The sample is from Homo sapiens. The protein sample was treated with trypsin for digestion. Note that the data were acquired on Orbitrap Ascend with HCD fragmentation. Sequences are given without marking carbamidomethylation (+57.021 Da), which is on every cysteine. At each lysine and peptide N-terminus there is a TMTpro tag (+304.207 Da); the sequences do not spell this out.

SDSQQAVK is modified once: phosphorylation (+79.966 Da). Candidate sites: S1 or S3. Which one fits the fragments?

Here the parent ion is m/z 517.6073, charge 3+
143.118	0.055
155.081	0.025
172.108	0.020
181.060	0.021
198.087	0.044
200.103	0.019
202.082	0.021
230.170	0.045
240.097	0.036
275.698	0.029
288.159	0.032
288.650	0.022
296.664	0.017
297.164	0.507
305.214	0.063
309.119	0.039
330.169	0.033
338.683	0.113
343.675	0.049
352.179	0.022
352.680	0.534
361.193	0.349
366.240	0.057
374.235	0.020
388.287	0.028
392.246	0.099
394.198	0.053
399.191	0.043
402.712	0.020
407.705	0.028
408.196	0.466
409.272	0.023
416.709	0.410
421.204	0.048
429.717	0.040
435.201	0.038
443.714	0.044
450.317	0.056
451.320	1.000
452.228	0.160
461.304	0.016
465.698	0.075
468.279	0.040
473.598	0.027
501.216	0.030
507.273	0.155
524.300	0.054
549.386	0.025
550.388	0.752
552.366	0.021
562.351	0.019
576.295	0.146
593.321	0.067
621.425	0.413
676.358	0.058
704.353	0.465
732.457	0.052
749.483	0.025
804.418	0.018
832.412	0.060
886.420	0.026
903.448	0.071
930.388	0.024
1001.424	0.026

It sits on S3: SDS(+79.97)QQAVK. Fits S3, not S1: b1 at 392.246 and b2 at 507.273.

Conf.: confident, 99%
Labelled peaks: 451.32 y1, 550.39 y2, 704.35 b4-H3PO4, 621.43 y3, 507.27 b2, 576.30 b3-H3PO4, 392.25 b1, 903.45 b6-H3PO4, 305.21 intact tag, 832.41 b5-H3PO4, 732.46 y4-NH3, 275.70 y2 2+, 1001.42 b6, 749.48 y4, 930.39 b5, 172.11 internal-QA-CO, 200.10 internal-QA